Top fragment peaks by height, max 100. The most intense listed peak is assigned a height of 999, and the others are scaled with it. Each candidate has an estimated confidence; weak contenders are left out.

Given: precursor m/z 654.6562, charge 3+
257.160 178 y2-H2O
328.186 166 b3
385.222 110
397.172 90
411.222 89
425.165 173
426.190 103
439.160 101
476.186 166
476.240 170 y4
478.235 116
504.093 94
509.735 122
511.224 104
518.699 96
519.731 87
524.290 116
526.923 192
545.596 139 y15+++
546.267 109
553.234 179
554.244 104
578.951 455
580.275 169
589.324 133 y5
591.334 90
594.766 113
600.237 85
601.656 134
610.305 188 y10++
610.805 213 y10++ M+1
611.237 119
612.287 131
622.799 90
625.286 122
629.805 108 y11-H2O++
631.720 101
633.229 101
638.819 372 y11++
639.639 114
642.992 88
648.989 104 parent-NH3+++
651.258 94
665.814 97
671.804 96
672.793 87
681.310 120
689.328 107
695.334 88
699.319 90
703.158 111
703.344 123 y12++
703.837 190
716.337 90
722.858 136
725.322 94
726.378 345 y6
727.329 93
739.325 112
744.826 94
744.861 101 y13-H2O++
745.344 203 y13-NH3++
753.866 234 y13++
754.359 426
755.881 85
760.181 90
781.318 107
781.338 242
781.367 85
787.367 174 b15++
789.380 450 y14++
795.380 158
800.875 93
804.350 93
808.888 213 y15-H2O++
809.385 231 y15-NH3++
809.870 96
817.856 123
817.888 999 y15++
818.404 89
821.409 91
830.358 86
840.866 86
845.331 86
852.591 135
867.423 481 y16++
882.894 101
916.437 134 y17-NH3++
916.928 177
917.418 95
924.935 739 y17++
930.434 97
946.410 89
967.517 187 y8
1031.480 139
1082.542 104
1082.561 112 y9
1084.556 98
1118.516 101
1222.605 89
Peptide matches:
- LDVGATEGHDLQHISNQK (near certain)
Modifications: none
Elemental formula: C82H132N26O30
Mass error: -6.9 ppm
Share of listed intensity explained: 42%
Bond coverage: 14 of 17
Observed mass: 1960.947 Da

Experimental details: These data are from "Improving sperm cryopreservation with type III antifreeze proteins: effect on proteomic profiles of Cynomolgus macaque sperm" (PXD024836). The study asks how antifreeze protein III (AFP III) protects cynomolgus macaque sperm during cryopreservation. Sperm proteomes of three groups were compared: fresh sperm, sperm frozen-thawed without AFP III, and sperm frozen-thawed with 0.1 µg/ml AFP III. Conditions of this sample: organism: Macaca fascicularis; material: sperm. Proteolysis: trypsin. Data acquired on timsTOF Pro.